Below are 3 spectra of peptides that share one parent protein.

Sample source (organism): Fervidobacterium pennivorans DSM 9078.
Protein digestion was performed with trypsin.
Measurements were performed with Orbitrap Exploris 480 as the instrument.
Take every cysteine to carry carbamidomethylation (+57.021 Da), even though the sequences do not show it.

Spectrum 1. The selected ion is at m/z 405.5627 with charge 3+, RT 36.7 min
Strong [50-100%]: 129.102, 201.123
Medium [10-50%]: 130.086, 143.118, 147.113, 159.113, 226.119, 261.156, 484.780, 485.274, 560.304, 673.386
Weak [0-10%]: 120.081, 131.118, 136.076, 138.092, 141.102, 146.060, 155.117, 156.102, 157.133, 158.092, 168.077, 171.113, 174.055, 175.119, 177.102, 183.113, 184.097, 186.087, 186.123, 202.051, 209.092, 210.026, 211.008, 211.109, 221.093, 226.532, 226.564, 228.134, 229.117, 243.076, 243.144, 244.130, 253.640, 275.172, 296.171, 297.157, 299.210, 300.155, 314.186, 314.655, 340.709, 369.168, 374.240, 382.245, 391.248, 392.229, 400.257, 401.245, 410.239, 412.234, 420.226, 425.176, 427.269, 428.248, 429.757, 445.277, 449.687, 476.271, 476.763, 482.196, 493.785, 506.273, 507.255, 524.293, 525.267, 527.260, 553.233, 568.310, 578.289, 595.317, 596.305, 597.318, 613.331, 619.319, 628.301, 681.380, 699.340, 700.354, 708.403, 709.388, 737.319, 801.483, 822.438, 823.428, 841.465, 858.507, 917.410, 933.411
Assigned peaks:
  129.102 y1-H2O
  130.086 y1-NH3
  147.113 y1
  158.092 int QG-CO
  186.087 int QG
  186.123 int GK
  201.123 a2
  211.109 b2-H2O
  228.134 int IN
  229.117 b2
  243.144 y2-H2O
  244.130 y2-NH3
  261.156 y2
  299.210 int GKI
  300.155 int IDA
  374.240 y3
  401.245 y7(2+)
  427.269 y4-H2O
  428.248 y4-NH3
  429.757 y8(2+)
  445.277 y4
  484.780 y9-H2O(2+)
  485.274 y9-NH3(2+)
  493.785 y9(2+)
  525.267 b5-NH3
  560.304 y5
  673.386 y6
  801.483 y7
  823.428 b8-H2O
  858.507 y8
Best match: DLQGKIDAINK, very high, 99%

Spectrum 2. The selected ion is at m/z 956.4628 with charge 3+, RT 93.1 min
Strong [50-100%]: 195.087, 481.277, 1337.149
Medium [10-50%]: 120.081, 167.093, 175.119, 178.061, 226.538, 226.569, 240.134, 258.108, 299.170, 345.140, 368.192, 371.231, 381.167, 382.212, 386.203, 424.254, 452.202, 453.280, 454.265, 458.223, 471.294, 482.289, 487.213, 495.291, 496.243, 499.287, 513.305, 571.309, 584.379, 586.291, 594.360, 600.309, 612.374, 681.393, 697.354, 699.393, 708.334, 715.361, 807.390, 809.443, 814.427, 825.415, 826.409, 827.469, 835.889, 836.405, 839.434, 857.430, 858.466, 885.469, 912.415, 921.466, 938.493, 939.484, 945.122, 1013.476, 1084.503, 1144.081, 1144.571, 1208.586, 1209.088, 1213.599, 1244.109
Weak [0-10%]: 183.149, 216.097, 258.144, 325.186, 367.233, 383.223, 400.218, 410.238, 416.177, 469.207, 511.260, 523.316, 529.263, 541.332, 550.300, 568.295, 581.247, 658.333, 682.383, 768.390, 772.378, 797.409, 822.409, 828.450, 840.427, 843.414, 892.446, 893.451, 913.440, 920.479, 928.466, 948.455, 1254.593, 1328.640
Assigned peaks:
  120.081 Imm-F
  167.093 a2
  175.119 y1
  195.087 b2
  258.108 int EAG
  381.167 b3
  452.202 b4
  496.243 y4
  581.247 b5
  586.291 b10(2+)
  708.334 y6
  807.390 b14(2+)
  835.889 b15(2+)
  892.446 b16(2+)
  912.415 y8
  1013.476 y9
  1084.503 y10
  1144.081 y21(2+)
  1208.586 y22(2+)
  1209.088 y22(2+) isotope
  1244.109 y23(2+)
  1254.593 y12
  1328.640 y24-NH3(2+)
  1337.149 y24(2+)
Best match: GHWAESFVTRLEEAGIATGFPDGTYR, very high, 99%

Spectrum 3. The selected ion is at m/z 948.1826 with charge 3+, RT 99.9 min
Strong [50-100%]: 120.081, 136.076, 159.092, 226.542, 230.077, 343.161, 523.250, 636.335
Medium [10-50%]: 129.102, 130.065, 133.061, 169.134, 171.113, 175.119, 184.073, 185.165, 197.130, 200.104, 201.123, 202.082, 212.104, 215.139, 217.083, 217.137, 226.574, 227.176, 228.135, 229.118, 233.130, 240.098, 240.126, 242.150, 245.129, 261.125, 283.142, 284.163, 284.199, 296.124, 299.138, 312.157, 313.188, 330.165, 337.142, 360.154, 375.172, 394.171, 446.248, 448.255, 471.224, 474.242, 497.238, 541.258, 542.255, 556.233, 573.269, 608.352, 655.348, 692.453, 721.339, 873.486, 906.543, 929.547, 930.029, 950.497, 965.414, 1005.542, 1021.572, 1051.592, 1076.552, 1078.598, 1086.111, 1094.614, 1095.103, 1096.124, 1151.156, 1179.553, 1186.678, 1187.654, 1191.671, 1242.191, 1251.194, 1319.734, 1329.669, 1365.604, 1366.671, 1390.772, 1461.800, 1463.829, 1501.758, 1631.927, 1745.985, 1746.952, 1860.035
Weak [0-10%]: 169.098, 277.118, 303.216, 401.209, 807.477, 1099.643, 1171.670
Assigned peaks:
  129.102 y1-H2O
  136.076 Imm-Y
  202.082 a2
  230.077 b2
  242.150 int GLA
  303.216 y2
  312.157 int ISE-H2O
  313.188 int IQA
  330.165 int ISE
  343.161 b3
  471.224 b4
  542.255 b5
  655.348 b6
  692.453 y5
  807.477 y6
  873.486 y16(2+)
  906.543 y7
  930.029 y17(2+)
  1021.572 y8
  1078.598 y9
  1086.111 y20-NH3(2+)
  1094.614 y20(2+)
  1151.156 y21(2+)
  1186.678 y22(2+)
  1191.671 y10
  1242.191 y23-NH3(2+)
  1319.734 y11
  1390.772 y12
  1461.800 y13
  1631.927 y15
  1745.985 y16
  1746.952 b17-H2O
Best match: NDIQAISEILNGLAAQLGDVDYLLRK, very high, 99%

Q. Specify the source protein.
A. S-layer protein (Ferpe_1923, H9UEM9).

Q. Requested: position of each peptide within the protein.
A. GHWAESFVTRLEEAGIATGFPDGTYR (27-52), NDIQAISEILNGLAAQLGDVDYLLRK (146-171), DLQGKIDAINK (179-189).

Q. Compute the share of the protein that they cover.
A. Coverage = 63/429 residues = 15%.